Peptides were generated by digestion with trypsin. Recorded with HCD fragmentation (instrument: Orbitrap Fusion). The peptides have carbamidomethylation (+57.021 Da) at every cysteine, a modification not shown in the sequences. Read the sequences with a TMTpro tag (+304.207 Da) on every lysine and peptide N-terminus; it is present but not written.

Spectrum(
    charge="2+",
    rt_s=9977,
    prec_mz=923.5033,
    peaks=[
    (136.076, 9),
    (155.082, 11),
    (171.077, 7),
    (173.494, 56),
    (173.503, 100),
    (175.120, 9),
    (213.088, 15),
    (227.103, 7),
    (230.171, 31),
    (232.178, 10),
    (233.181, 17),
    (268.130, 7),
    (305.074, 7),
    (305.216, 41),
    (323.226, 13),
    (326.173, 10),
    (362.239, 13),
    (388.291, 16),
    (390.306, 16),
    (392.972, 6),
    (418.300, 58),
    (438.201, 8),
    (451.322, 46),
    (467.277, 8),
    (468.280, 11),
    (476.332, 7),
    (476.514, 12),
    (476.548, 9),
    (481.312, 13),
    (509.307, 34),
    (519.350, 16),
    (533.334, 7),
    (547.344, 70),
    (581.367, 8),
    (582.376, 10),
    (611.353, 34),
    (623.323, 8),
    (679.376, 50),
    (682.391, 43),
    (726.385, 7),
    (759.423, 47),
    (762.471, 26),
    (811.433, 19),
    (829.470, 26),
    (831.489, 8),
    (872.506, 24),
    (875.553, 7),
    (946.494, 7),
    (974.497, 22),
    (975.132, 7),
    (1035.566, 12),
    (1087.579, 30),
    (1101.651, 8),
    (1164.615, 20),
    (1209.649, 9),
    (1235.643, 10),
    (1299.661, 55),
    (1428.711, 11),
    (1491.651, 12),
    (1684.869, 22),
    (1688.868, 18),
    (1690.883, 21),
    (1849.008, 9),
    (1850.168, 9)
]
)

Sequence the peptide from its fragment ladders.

Neutral precursor mass: 1844.992 Da, from m/z 923.5033 at charge 2+.

y series, C-terminal end first, starting from the mass of water plus a proton (19.018):
y1 451.322: +432.304 = K(+304.21)
y2 611.353: +160.031 = C(+57.02)
y3 682.391: +71.038 = A
y4 811.433: +129.042 = E
y5 974.497: +163.064 = Y
y6 1087.579: +113.082 = L/I
y8 1299.661: +212.082 = a mass that would fit D + P
y9 1428.711: +129.050 = E
From the final y ion to the whole peptide (MH+): 417.29 = L/I with the terminal +304.21

b series, N-terminal residue first, counted from a proton (1.007):
b1 418.300: +417.293 = L/I with the terminal +304.21
b2 547.344: +129.044 = E
b4 759.423: +212.079 = a mass that would fit D + P
b5 872.506: +113.083 = L/I
b6 1035.566: +163.060 = Y
b7 1164.615: +129.049 = E
b8 1235.643: +71.028 = A
MH+ minus water minus the last b ion: 592.35 = a mass that would fit C(+57.02) + K(+304.21)

Combined: LE[gap 212.079]LYEACK. These steps give only the mass of each gap. L is written for L/I.

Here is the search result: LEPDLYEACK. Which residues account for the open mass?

212.079 Da is PD, whose residues add up to 212.080.
Total: 1844.984 Da calculated, 1844.992 Da from the precursor.

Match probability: 99%
Assignments:
451.32 → y1 +K
611.35 → y2 +C
682.39 → y3 +A
811.43 → y4 +E
974.50 → y5 +Y
1087.58 → y6 +L
1299.66 → y8 +PD
1428.71 → y9 +E
418.30 → b1 +L
547.34 → b2 +E
759.42 → b4 +PD
872.51 → b5 +L
1035.57 → b6 +Y
1164.62 → b7 +E
1235.64 → b8 +A
390.31 → a1
519.35 → a2
213.09 → int(PD)
227.10 → int(EP)
326.17 → int(PDL)
136.08 → imm(Y)
305.22 → whole tag